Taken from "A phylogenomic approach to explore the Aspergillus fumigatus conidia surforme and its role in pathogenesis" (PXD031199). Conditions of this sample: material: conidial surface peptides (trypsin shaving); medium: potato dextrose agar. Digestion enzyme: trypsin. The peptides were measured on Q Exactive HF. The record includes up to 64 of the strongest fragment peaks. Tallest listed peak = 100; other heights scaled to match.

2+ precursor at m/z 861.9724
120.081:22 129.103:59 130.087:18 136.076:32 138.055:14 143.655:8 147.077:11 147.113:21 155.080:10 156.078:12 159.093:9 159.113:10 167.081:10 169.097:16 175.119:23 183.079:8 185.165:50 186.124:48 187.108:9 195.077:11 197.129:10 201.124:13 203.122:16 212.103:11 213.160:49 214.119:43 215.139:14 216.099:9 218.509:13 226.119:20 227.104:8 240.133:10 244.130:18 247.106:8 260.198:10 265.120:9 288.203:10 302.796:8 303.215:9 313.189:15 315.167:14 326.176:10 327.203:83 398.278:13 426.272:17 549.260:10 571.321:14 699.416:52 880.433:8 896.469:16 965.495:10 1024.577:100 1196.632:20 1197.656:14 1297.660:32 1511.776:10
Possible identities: {"IVNVTGDPIDERGPIK": "99%"}
Chemical formula: C75H127N21O25
Monoisotopic mass: 1721.9312 Da
Mass error: -0.6 ppm
Backbone bonds with an ion: 8 of 15
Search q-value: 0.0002
Peak assignments: 129.103 (y1-H2O+) | 130.087 (y1-NH3+) | 147.113 (y1+) | 155.080 (int GP) | 185.165 (a2+) | 186.124 (int VN-CO) | 201.124 (int VT) | 213.160 (b2+) | 214.119 (int VN) | 260.198 (y2+) | 313.189 (int VNV) | 315.167 (int NVT) | 327.203 (b3+) | 398.278 (a4+) | 426.272 (b4+) | 699.416 (y6+) | 1024.577 (y9+) | 1196.632 (y11+)